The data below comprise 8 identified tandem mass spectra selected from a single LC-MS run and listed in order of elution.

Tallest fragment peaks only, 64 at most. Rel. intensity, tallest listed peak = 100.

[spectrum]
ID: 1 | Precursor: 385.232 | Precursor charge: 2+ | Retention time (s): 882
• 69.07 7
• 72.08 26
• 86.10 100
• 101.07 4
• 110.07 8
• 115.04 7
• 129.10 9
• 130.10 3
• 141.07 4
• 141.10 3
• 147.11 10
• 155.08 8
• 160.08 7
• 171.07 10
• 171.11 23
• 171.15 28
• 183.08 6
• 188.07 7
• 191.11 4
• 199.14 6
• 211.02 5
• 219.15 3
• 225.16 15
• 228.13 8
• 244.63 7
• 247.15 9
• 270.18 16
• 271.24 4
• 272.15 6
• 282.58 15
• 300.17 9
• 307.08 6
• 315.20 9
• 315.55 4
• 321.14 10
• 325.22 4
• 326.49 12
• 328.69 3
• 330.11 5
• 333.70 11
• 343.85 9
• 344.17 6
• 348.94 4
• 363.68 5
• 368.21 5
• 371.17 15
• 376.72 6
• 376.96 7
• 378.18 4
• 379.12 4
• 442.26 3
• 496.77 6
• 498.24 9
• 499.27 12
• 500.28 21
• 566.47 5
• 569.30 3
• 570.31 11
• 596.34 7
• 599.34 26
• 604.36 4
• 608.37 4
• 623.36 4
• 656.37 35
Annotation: 315.20: y3 | 500.28: y5 | 599.34: y6 | 656.37: y7 | 328.69: y7(2+) | 171.11: b2 | 270.18: b3 | 623.36: b7 | 376.72: p-NH3(2+) | 72.08: imm(V) | 86.10: imm(L/I)
Ranked matches:
1. IGVGQPAK: strong, 90%
Intensity explained: 41% | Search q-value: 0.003 | Measured neutral mass: 768.449 Da

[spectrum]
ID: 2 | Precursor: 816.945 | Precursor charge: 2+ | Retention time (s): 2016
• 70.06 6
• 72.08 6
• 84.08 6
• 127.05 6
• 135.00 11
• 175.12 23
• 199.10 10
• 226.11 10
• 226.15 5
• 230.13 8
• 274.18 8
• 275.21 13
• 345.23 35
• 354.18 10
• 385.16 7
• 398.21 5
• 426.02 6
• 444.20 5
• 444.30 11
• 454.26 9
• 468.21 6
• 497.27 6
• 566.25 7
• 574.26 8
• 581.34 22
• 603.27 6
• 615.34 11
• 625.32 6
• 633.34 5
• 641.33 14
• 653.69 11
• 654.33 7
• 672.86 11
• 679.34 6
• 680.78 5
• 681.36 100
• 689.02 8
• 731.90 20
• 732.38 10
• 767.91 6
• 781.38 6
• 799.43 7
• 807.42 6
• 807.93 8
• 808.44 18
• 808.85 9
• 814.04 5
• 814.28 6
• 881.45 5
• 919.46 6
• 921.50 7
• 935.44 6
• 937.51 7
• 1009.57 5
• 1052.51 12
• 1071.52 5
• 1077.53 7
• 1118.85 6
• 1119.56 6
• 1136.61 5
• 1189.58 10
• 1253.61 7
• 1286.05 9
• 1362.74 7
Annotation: 175.12: y1 | 345.23: y3 | 444.30: y4 | 581.34: y5 | 937.51: y8 | 1136.61: y10 | 681.36: y12(2+) | 731.90: y13(2+) | 497.27: b5 | 625.32: b6 | 1052.51: b10 | 1189.58: b11 | 672.86: y12-NH3(2+) | 679.34: b7-NH3 | 935.44: b9-H2O | 807.93: p-H2O(2+) | 808.44: p-NH3(2+) | 70.06: imm(P) | 72.08: imm(V)
Ranked matches:
1. VATPQQAQEVHVAVR: very strong, 99%
Intensity explained: 49% | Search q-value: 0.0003 | Measured neutral mass: 1631.875 Da

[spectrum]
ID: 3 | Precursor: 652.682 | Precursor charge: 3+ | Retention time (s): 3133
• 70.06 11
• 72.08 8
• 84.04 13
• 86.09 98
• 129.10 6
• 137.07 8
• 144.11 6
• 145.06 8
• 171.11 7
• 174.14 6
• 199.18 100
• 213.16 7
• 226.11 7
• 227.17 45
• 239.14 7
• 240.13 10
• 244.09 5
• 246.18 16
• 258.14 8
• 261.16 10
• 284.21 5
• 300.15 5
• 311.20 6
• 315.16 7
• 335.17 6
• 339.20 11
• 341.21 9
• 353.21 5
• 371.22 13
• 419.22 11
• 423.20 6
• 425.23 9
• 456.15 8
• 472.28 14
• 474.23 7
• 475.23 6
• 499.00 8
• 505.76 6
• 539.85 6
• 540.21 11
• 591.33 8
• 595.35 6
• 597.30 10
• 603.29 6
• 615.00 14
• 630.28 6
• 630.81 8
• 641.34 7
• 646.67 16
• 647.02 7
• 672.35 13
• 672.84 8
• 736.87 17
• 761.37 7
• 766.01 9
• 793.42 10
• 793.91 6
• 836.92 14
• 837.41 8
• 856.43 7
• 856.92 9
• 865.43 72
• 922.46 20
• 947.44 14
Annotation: 246.18: y2 | 472.28: y4 | 672.35: y12(2+) | 736.87: y13(2+) | 793.42: y14(2+) | 836.92: y15(2+) | 865.43: y16(2+) | 227.17: b2 | 371.22: b4 | 505.76: y9-H2O(2+) | 856.43: y16-H2O(2+) | 856.92: y16-NH3(2+) | 353.21: b4-H2O | 595.35: b6-H2O | 199.18: a2 | 646.67: p-H2O(3+) | 647.02: p-NH3(3+) | 171.11: int. LG | 258.14: int. KE | 86.09: imm(L/I)
Ranked matches:
1. LLGSLESDLNGQKEPEVK: strong, 90%
Intensity explained: 57% | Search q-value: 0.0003 | Measured neutral mass: 1955.024 Da

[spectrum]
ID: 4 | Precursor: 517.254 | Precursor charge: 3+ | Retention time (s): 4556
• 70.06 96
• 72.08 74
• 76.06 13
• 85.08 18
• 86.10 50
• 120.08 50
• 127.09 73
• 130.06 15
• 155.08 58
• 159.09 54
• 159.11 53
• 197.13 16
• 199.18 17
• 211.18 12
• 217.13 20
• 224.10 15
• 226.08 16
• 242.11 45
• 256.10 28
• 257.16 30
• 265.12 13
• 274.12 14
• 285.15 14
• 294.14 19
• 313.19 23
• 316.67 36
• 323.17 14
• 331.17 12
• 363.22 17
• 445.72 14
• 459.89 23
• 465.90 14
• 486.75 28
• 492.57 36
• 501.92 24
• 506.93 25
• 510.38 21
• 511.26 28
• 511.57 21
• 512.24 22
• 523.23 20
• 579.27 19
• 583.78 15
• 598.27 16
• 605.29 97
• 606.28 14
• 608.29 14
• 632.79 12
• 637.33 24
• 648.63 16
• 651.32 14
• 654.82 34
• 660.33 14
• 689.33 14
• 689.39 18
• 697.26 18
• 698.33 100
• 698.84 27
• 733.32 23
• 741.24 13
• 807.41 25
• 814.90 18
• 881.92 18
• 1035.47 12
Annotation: 660.33: y6 | 807.41: y7 | 512.24: y9(2+) | 605.29: y10(2+) | 654.82: y11(2+) | 698.33: y12(2+) | 155.08: b2 | 242.11: b3 | 445.72: y8-H2O(2+) | 689.33: y12-H2O(2+) | 224.10: b3-H2O | 323.17: b4-H2O | 127.09: a2 | 511.26: p-H2O(3+) | 511.57: p-NH3(3+) | 70.06: imm(P) | 72.08: imm(V) | 120.08: imm(F) | 159.09: imm(W)
Ranked matches:
1. GPSVWDTFAHTFGK: strong, 90%
Intensity explained: 48% | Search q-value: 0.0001 | Measured neutral mass: 1548.740 Da

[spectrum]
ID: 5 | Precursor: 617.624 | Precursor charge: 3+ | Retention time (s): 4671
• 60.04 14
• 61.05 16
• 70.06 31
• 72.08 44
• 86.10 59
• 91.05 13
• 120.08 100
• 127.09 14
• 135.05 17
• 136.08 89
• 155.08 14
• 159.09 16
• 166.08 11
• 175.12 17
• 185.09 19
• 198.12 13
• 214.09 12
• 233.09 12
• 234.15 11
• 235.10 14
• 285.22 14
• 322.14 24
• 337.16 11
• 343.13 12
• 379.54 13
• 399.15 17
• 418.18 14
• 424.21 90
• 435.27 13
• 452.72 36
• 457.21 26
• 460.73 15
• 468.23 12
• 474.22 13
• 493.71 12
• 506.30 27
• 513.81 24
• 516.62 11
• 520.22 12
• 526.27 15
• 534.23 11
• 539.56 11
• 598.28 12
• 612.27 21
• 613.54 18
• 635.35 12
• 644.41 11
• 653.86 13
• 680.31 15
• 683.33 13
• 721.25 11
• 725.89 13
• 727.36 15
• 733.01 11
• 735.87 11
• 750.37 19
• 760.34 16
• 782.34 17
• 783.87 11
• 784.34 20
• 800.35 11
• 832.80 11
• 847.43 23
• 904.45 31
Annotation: 175.12: y1 | 435.27: y3 | 506.30: y4 | 635.35: y5 | 750.37: y6 | 847.43: y7 | 424.21: y7(2+) | 904.45: y8 | 452.72: y8(2+) | 526.27: y9(2+) | 322.14: b3 | 598.28: b5 | 800.35: b7 | 233.09: b2-H2O | 782.34: b7-H2O | 127.09: int. GP-CO | 155.08: int. GP | 399.15: int. GPDE | 60.04: imm(S) | 70.06: imm(P) | 86.10: imm(L/I) | 120.08: imm(F) | 136.08: imm(Y)
Ranked matches:
1. YSAYLDSFGPDEAFLR: very strong, 99%
Intensity explained: 54% | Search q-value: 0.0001 | Measured neutral mass: 1849.850 Da

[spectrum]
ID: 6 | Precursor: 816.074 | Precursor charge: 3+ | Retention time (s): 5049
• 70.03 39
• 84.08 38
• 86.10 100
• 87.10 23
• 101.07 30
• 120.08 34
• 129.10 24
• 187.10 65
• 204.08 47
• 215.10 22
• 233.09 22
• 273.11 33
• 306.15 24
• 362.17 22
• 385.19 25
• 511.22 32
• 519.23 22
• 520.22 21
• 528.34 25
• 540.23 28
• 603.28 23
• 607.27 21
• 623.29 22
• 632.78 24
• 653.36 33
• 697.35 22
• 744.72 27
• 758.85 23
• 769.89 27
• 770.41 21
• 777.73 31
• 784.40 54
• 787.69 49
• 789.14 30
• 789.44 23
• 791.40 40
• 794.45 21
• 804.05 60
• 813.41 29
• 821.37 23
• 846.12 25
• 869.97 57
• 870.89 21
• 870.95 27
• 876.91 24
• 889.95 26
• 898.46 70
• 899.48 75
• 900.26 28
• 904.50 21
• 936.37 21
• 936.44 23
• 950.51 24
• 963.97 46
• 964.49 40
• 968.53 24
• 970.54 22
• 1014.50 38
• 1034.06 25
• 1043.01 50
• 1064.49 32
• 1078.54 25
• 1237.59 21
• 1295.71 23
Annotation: 784.40: y8 | 968.53: y10 | 1295.71: y13 | 769.89: y15(2+) | 813.41: y16(2+) | 869.97: y17(2+) | 898.46: y18(2+) | 963.97: y19(2+) | 1014.50: y20(2+) | 1043.01: y21(2+) | 215.10: b2 | 362.17: b3 | 821.37: b8 | 950.51: y10-H2O | 889.95: y18-NH3(2+) | 187.10: a2 | 86.10: imm(L/I) | 101.07: imm(Q) | 120.08: imm(F)
Ranked matches:
1. DVFGTMGLSDQDIVALSGGHTLGR: strong, 90%
Intensity explained: 37% | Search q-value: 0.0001 | Measured neutral mass: 2445.200 Da

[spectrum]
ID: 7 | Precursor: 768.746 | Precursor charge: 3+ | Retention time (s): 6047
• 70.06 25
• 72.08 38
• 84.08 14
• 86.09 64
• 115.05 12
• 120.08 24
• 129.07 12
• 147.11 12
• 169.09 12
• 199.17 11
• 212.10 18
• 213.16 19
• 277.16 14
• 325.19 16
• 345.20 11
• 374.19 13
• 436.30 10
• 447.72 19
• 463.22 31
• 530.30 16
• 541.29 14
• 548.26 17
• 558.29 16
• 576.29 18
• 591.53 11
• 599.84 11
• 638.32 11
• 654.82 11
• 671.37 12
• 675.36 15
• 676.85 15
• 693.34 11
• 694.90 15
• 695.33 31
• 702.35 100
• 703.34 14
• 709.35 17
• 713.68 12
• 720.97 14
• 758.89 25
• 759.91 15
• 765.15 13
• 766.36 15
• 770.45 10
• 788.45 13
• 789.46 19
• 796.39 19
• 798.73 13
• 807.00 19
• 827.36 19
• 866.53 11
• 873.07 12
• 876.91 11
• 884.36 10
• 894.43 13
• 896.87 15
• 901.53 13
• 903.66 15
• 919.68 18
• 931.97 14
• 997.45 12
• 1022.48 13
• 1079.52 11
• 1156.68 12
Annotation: 548.26: y5 | 695.33: y6 | 894.43: y8 | 447.72: y8(2+) | 1022.48: y10 | 702.35: y15(2+) | 758.89: y16(2+) | 463.22: b4 | 576.29: b5 | 788.45: b7 | 901.53: b8 | 693.34: y15-H2O(2+) | 558.29: b5-H2O | 671.37: b6-H2O | 770.45: b7-H2O | 115.05: int. GG | 129.07: int. GA | 212.10: int. PGG | 213.16: int. IV | 325.19: int. LPGG | 70.06: imm(P) | 72.08: imm(V) | 84.08: imm(K-NH3) | 86.09: imm(L/I) | 120.08: imm(F)
Ranked matches:
1. LSFDLIVLPGGLGGAQAFANSEK: strong, 90%
Intensity explained: 52% | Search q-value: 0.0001 | Measured neutral mass: 2303.216 Da

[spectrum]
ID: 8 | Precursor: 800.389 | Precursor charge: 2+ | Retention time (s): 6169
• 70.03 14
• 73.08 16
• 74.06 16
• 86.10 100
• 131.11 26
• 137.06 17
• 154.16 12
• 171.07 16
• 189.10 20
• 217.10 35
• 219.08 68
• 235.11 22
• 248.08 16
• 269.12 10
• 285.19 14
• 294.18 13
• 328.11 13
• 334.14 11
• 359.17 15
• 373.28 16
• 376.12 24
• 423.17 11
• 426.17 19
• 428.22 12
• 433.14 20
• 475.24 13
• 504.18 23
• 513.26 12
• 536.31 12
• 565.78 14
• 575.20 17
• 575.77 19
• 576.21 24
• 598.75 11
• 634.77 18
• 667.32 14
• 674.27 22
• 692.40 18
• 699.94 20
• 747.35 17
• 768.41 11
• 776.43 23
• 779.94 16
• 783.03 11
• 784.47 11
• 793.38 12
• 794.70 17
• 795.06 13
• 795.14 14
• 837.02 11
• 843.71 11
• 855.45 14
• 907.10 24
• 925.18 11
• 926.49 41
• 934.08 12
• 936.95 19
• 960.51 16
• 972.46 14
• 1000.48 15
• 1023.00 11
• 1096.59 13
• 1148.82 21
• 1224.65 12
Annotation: 294.18: y2 | 692.40: y6 | 855.45: y7 | 926.49: y8 | 1096.59: y10 | 1224.65: y12 | 376.12: b3 | 433.14: b4 | 504.18: b5 | 575.20: b6 | 674.27: b7 | 219.08: a2 | 86.10: imm(L/I)
Ranked matches:
1. DMEGAAVAYVADLFK: very strong, 99%
Intensity explained: 33% | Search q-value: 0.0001 | Measured neutral mass: 1598.763 Da

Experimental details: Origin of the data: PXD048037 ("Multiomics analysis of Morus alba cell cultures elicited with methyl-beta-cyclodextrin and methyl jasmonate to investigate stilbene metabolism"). The analysed material came from Morus alba. Conditions of this sample: material: suspension culture cells; extract: total protein, phenol extraction, tryptic digest. Digestion of the proteins employed trypsin. Peptides were fragmented with CID and the spectra were recorded on 6550 iFunnel Q-TOF LC/MS.